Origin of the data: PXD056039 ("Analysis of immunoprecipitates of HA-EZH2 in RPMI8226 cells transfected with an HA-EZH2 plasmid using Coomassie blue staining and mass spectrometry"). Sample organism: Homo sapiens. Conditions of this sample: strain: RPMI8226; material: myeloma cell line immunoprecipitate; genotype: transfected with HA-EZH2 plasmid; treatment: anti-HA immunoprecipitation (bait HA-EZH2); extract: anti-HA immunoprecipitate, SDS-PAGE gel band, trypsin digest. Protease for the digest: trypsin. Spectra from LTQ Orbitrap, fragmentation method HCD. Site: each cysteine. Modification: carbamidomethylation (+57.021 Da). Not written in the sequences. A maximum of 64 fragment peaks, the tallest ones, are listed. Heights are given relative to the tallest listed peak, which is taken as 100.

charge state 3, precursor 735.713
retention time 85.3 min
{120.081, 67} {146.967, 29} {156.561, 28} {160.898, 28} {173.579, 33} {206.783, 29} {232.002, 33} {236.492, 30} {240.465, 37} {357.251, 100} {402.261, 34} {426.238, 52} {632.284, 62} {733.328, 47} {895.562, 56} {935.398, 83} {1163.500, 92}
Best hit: RECSVTSDLDFPTQVIPLK (confidence 90%)
Formula: C96H157N25O32S | Matched intensity: 67% | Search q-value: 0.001 | Species: Homo sapiens | Observed mass: 2204.117 Da | Termini: one end was not made by the enzyme
Peak assignments: 120.081 (imm(F)) | 357.251 (y_3+) | 426.238 (internal PTQV) | 632.284 (b_5+) | 733.328 (b_6+) | 895.562 (y_8+) | 935.398 (b_8+) | 1163.500 (b_10+)